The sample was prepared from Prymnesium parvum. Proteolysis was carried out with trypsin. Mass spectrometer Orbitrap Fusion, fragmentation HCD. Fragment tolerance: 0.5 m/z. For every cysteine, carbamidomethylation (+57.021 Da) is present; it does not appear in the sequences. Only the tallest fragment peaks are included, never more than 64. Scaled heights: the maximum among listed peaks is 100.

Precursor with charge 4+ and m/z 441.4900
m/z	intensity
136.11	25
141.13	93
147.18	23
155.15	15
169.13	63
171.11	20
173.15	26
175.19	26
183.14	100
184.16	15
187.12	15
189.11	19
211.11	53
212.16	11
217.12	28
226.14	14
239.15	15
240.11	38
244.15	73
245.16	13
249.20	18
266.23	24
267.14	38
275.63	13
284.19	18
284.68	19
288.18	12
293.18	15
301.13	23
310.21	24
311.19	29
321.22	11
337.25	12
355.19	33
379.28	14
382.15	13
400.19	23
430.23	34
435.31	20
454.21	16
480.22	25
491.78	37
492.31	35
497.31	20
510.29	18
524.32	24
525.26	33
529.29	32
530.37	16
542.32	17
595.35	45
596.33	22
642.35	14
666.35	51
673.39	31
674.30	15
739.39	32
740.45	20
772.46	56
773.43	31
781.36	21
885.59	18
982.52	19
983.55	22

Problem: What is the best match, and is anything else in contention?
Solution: QKVDAAPAPIVYHEPK
Confidence in the match: 99%
Also possible: none

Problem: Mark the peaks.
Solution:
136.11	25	immonium Y
141.13	93	?
147.18	23	y(1)
155.15	15	?
169.13	63	?
171.11	20	?
173.15	26	?
175.19	26	?
183.14	100	?
184.16	15	?
187.12	15	y(3)++
189.11	19	?
211.11	53	?
212.16	11	?
217.12	28	?
226.14	14	y(2)-H2O
239.15	15	b(2)-H2O
240.11	38	?
244.15	73	y(2)
245.16	13	?
249.20	18	?
266.23	24	?
267.14	38	?
275.63	13	?
284.19	18	?
284.68	19	?
288.18	12	?
293.18	15	?
301.13	23	?
310.21	24	?
311.19	29	?
321.22	11	?
337.25	12	y(5)++
355.19	33	?
379.28	14	?
382.15	13	?
400.19	23	?
430.23	34	?
435.31	20	?
454.21	16	b(4)-NH3
480.22	25	?
491.78	37	y(8)++
492.31	35	?
497.31	20	?
510.29	18	y(4)
524.32	24	b(5)-H2O
525.26	33	?
529.29	32	?
530.37	16	?
542.32	17	b(5)
595.35	45	b(6)-H2O
596.33	22	b(6)-H2O 13C
642.35	14	?
666.35	51	?
673.39	31	y(5)
674.30	15	y(5) 13C
739.39	32	?
740.45	20	?
772.46	56	y(6)
773.43	31	y(6) 13C
781.36	21	b(8)
885.59	18	y(7)
982.52	19	y(8)
983.55	22	?

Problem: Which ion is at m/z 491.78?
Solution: m/z 491.78 is assigned as y(8)++, that is, the last 8 residues (PIVYHEPK), charge 2+.

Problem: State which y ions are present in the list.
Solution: y1, y2, y3, y4, y5, y6, y7 and y8.

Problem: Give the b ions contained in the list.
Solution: b5 and b8.